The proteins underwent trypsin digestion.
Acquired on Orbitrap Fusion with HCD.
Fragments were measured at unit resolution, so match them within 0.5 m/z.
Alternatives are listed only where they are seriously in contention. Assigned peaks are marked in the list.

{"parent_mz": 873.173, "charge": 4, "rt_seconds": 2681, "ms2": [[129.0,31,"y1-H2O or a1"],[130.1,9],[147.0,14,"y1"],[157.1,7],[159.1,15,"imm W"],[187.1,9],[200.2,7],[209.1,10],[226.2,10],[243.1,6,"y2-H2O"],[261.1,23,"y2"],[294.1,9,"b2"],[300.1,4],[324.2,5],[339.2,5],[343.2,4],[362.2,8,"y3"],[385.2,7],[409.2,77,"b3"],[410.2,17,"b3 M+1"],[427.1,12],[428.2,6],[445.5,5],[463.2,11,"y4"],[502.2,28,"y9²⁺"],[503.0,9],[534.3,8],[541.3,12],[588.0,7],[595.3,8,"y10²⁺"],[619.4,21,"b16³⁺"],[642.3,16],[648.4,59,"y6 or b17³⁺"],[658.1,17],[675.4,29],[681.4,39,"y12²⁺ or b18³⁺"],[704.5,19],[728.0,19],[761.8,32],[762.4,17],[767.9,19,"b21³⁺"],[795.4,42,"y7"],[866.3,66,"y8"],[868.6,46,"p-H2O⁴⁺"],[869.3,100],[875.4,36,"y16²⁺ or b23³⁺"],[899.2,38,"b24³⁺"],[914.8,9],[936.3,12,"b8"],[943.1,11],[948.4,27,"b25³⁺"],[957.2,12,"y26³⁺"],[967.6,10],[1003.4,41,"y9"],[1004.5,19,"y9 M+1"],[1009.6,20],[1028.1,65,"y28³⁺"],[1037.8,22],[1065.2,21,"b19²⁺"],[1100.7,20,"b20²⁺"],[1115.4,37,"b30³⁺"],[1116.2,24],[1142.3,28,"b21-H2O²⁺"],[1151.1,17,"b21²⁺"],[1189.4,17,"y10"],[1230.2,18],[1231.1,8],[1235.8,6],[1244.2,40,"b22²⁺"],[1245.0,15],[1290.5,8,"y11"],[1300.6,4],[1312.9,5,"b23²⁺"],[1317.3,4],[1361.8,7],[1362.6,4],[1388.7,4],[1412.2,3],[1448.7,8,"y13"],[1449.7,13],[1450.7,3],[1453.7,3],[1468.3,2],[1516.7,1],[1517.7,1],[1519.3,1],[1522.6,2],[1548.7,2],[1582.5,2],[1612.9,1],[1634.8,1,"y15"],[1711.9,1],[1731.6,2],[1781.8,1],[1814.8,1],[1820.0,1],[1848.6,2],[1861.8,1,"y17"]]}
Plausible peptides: {"RHDPDEADRALQSHLNSVSATWHAFGQTTNK": "99%"}
Modifications: none; Formula: C148H225N49O50; Matched intensity: 63%; Bonds covered: 18 of 30; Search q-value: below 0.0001; Neutral mass: 3488.663 Da